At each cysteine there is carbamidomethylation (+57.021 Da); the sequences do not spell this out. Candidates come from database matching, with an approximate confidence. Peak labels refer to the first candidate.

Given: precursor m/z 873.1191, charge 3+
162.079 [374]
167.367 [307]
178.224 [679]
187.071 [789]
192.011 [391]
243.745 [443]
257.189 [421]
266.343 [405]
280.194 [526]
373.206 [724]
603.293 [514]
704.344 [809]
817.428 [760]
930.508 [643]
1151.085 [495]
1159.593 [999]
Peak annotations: y3 +PEK (373.21), y5 +ET (603.29), y6 +T (704.34), y7 +L (817.43), y8 +L (930.51), y20 2+ (1159.59), b2 +DA (187.07), y20-NH3 2+ (1151.09)
Best hit: DALPMLTSTQKWESVLLTETPEK
Posterior probability: 90%
Mods: none
Elemental formula: C116H189N27O39S
Cleavages seen: 7 of 22
Measured neutral mass: 2616.335 Da
Order not fixed by the main ion series: D1-A2, P4-V15, E19-T20, P21-K23

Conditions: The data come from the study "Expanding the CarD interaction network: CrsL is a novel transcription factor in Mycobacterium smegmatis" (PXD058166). The sample was taken from Mycolicibacterium smegmatis. The sample: material: cells; genotype: CarD-FLAG; treatment: anhydrotetracycline induction; dose: 1 ng/mL anhydrotetracycline; time: stationary phase (24 h); medium: Middlebrook 7H9 with 0.2% glycerol and 0.05% Tween 80; extract: anti-FLAG immunoprecipitation eluate. Enzyme: trypsin. Instrument used: Orbitrap Fusion Lumos. Fragmentation used: HCD.